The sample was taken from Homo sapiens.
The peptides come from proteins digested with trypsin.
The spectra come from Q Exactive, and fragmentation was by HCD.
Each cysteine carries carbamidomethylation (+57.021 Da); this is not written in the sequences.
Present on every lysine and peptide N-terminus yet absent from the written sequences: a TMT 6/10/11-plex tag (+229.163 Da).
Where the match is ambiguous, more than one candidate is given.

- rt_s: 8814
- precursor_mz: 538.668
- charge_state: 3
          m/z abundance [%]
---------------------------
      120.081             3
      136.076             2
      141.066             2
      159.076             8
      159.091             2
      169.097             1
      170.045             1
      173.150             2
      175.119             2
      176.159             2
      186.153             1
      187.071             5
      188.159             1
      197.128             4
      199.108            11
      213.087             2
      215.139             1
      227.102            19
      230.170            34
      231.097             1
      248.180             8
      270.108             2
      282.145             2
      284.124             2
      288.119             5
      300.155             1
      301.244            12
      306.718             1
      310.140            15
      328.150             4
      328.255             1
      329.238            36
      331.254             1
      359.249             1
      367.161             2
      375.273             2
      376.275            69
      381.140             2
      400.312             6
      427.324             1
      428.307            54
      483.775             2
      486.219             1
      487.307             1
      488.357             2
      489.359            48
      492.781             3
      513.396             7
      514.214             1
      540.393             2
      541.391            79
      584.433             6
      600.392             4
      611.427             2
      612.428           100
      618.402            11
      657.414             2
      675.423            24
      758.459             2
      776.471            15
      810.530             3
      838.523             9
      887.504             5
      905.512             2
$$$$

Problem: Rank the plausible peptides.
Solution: {"VVLAPETGELK": 0.99}

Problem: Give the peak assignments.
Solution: y1+ (376.275), y2+ (489.359), y3+ (618.402), y4+ (675.423), y5+ (776.471), y6+ (905.512), b1+ (329.238), b2+ (428.307), b3+ (541.391), b4+ (612.428), b6+ (838.523), y1-NH3+ (359.249), y3-H2O+ (600.392), y4-H2O+ (657.414), y5-H2O+ (758.459), y6-H2O+ (887.504), y7-H2O++ (492.781), a1+ (301.244), a2+ (400.312), a3+ (513.396), a4+ (584.433), a6+ (810.530), int(TG-H2O) (141.066), int(TG) (159.076), int(AP) (169.097), int(GE) (187.071), int(PE-CO) (199.108), int(ET-H2O) (213.087), int(PE) (227.102), int(ET) (231.097), int(ETG-H2O) (270.108), int(GEL-H2O) (282.145), int(ETG) (288.119), int(GEL) (300.155), int(PET-H2O) (310.140), int(PET) (328.150), int(PETGE) (514.214), intact tag (230.170)

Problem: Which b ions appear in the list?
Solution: b1, b2, b3, b4 and b6.

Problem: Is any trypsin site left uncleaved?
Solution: None.

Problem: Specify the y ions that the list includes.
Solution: y1, y2, y3, y4, y5 and y6.

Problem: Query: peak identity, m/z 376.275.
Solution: m/z: 376.275 | Ion: y1+ | Description: the last residue (K), charge 1+